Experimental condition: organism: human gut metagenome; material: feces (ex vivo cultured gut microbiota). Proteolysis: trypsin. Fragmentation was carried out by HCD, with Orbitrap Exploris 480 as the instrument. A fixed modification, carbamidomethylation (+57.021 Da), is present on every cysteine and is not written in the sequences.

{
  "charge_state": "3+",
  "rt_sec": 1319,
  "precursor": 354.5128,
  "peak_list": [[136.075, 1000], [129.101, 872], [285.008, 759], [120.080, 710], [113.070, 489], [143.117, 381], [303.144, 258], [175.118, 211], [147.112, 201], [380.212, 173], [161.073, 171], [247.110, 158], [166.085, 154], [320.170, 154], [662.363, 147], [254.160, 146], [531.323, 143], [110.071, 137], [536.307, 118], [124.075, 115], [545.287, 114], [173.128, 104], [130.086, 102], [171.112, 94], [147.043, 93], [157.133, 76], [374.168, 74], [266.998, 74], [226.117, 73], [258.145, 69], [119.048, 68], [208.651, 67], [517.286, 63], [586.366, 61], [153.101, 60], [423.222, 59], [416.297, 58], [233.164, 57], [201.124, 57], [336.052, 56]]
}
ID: GMNPMDLKR (0.90)
Elemental formula: C43H76N14O13S2 | Monoisotopic mass: 1060.5158 Da | Error: +0.8 ppm | Share of listed intensity explained: 12% | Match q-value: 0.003 | Precursor neutral mass: 1060.517 Da | Cleavage: one end was not made by the enzyme | Residues whose order the peaks leave open: G1-N3, L7-K8
Matched peaks:
- y1, 175.118
- y3, 416.297
- y3^2, 208.651
- y4, 531.323
- y5, 662.363
- y6^2, 380.212
- a2, 161.073